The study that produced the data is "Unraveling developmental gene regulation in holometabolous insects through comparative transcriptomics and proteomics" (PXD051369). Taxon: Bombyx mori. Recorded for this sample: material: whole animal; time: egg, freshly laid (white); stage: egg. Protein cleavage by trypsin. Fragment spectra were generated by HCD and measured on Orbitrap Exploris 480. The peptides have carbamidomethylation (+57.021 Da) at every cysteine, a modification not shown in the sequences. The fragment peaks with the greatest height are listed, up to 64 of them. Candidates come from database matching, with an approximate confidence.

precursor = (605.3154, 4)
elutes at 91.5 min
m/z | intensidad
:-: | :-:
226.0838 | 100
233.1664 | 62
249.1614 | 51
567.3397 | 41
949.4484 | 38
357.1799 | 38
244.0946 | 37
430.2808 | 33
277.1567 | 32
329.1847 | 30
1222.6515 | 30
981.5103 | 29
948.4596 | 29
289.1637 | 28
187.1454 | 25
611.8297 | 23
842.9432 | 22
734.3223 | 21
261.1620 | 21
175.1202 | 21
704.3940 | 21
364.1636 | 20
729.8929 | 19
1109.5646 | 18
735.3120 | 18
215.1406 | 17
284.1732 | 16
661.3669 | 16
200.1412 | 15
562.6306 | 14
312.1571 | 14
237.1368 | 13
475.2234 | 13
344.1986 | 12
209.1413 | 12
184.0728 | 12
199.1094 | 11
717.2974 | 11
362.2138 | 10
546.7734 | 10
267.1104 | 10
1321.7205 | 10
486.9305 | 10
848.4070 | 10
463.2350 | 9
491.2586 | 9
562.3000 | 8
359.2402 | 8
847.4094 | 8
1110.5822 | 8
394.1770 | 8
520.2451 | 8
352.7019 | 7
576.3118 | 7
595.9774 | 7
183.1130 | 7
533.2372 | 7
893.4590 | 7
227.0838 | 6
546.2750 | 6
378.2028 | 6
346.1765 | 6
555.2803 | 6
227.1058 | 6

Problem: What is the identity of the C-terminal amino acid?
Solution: The residue is arginine (R).

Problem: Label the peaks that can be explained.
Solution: y1 +R = 175.1202, y3 +AL = 359.2402, y4 +A = 430.2808, y5 +H = 567.3397, y5^2+ = 284.1732, y6 +H = 704.3940, y6^2+ = 352.7019, y9 +GGY = 981.5103, y9^2+ = 491.2586, y10 +Q = 1109.5646, y10^2+ = 555.2803, y11 +L = 1222.6515, y11^2+ = 611.8297, y12 +V = 1321.7205, y12^2+ = 661.3669, y13^2+ +H = 729.8929, y13^3+ = 486.9305, y15^2+ +PE = 842.9432, y15^3+ = 562.3000, y16^2+ +T = 893.4590, y16^3+ = 595.9774, b2 +[Acetyl]-SN = 244.0946, b3 +L = 357.1799, b4 +Y = 520.2451, y10-NH3^2+ = 546.7734, b2-H2O = 226.0838, a3 = 329.1847, internal LT-CO = 187.1454, internal TP = 199.1094, internal HV-CO = 209.1413, internal LT = 215.1406, internal PE = 227.1058, internal HV = 237.1368, internal LY-CO = 249.1614, internal EH = 267.1104, internal LY = 277.1567, internal PEH = 364.1636, internal YLT = 378.2028, internal PEHV = 463.2350, y15^3+ M+1 = 562.6306

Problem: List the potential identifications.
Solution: [Acetyl]-SNLYLTPEHVLQGGYHHAALR
Estimated confidence: almost certain
Also possible: none